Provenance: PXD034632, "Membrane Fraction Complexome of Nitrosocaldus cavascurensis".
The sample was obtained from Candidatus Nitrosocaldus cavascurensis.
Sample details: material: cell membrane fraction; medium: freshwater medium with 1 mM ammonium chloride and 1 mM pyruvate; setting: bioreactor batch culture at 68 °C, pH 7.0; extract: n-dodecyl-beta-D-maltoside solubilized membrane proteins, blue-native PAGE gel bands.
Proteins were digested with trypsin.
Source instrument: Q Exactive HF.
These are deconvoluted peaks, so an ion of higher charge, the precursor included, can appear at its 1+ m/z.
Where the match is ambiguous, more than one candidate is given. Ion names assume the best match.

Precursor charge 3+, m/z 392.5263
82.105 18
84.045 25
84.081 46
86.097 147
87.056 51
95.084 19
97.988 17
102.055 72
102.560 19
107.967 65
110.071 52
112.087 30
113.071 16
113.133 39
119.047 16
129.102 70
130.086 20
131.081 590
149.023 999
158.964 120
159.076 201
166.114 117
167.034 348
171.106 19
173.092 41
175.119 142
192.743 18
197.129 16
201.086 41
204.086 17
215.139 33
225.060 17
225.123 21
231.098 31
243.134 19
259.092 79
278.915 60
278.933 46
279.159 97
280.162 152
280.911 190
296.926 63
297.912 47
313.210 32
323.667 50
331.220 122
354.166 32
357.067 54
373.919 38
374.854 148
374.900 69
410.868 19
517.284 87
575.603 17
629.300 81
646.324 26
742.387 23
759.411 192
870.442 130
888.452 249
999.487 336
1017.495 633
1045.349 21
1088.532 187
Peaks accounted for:
175.119,y1
331.220,y2
166.114,y2 2+
517.284,y4
646.324,y5
323.667,y5 2+
759.411,y6
888.452,y7
1017.495,y8
1088.532,y9
159.076,b2
313.210,y2-H2O
629.300,y5-NH3
742.387,y6-NH3
870.442,y7-H2O
999.487,y8-H2O
131.081,a2
173.092,internal AE-CO
201.086,internal AE
215.139,internal EI-CO
225.123,internal EI-H2O
231.098,internal EE-CO
243.134,internal EI
259.092,internal EE
84.045,E-H2O immonium
86.097,L/I immonium
102.055,E immonium
112.087,R-NH3 immonium
Sequence: SAEEIEADRR (prob. 0.99)
Modifications: none; Mass error: -0.6 ppm; Matched intensity: 55%; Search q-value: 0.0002